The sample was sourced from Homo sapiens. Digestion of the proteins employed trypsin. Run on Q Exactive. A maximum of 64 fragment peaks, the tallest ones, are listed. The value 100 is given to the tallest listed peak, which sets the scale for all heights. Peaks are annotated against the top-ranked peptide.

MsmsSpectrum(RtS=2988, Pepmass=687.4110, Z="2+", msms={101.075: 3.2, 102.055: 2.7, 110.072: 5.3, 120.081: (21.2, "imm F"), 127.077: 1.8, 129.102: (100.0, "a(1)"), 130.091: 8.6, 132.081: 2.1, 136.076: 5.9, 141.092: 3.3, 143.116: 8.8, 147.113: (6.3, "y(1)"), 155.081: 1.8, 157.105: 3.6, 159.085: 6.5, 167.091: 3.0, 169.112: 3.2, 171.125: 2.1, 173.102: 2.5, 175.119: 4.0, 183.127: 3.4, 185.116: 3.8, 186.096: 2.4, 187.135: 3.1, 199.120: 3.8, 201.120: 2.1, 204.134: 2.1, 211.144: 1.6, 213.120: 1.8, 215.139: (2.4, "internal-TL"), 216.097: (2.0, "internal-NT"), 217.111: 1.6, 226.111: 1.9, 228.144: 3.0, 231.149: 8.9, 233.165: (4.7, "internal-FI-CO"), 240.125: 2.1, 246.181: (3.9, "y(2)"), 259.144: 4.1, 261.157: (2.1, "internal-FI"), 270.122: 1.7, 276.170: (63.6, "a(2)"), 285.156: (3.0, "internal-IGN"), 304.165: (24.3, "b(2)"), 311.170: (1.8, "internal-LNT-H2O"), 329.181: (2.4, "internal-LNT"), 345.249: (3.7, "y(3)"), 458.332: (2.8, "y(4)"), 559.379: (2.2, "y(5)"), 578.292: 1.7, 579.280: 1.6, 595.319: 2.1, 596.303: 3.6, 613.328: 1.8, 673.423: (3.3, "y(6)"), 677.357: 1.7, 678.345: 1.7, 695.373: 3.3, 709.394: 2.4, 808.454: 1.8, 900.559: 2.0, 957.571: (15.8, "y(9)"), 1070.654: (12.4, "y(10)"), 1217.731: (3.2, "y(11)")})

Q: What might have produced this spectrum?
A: [Carbamidomethyl]-VFIGNLNTLVVK
Estimated confidence: highly likely

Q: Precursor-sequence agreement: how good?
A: The mass error is -0.3 ppm, as the calculated m/z is 687.4112.

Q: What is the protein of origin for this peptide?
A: Heterogeneous nuclear ribonucleoprotein C-like 1 (HNRNPCL1, O60812), residues 18 to 29; number of other genes with the same peptide: 3.

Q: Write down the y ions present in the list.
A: y1, y2, y3, y4, y5, y6, y9, y10 and y11.